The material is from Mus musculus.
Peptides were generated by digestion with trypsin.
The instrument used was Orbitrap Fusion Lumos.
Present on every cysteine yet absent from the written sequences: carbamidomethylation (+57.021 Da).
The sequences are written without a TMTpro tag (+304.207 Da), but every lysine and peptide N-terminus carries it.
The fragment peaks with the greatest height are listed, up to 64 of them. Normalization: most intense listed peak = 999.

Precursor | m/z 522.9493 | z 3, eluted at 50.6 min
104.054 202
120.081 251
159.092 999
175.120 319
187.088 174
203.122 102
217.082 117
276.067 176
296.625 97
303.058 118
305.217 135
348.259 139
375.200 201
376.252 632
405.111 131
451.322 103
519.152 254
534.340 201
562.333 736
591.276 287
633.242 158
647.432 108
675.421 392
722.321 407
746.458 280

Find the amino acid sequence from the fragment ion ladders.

The precursor at m/z 522.9493, charge 3+, has a neutral mass of 1565.826 Da.

Stepping through the y ions from the C-terminus, beginning from water plus a proton (19.018):
y1 175.120: +156.102 = R
y3 375.200: +200.080 = perhaps A + E (order unknown)
y5 591.276: +216.076 = perhaps D + T, or E + S (order unknown)
y6 722.321: +131.045 = M
Step from the last y ion to MH+: 844.51 = unidentified residues

b ions, from the N-terminus, starting at a proton (1.007):
b1 376.252: +375.245 = A with the terminal +304.21
b2 562.333: +186.081 = W
b3 675.421: +113.088 = L/I
b4 746.458: +71.037 = A

Across the two ladders, b 746.458 to the complement of y 722.321: 99.06 = V

Reading, N- to C-terminus: AWLAVM{216.076}{200.080}R (unresolved stretches are given as masses). Any L could be I.

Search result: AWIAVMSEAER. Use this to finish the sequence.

- SE: calculated 216.075, observed 216.076
- AE: calculated 200.080, observed 200.080
Calculated mass 1565.820 Da; observed 1565.826 Da.

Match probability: 0.99
Annotation:
175.120  y1
375.200  y3
591.276  y5
722.321  y6
376.252  b1
562.333  b2
675.421  b3
746.458  b4
348.259  a1
534.340  a2
647.432  a3
217.082  SE internal
104.054  imm M
159.092  imm W
305.217  cleaved tag